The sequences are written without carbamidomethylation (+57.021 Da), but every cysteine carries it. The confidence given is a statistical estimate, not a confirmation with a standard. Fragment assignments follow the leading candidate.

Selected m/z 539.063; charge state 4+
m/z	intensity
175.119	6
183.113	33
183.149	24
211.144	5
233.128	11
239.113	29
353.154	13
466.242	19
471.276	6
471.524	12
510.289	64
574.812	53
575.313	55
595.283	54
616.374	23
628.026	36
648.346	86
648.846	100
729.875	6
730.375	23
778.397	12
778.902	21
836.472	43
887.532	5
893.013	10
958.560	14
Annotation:
y1 +R 175.12
y5 616.37
y8 +ASI 887.53
y9 +A 958.56
y16^2+ 836.47
y17^2+ +L 893.01
y18^3+ +P 628.03
y9-17^2+ 471.28
b2-18 183.11
Possible sequences:
* LSAPLADATNKLAASIAEKLR, probability 90%
PTMs: none
Calculated monoisotopic mass: 2152.2216 Da
Intensity explained: 23%
Cleavages seen: 7 of 20
Organism: Pseudomonas putida

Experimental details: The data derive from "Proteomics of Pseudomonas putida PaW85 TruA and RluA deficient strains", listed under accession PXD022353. The sample material stems from Pseudomonas putida KT2440. Sample details: strain: PaW85 (KT2440 isogenic); material: whole cells; genotype: truA deletion; medium: M9 glucose + casamino acids; time: mid-log phase. The protease used was trypsin. These spectra were measured on LTQ Orbitrap XL.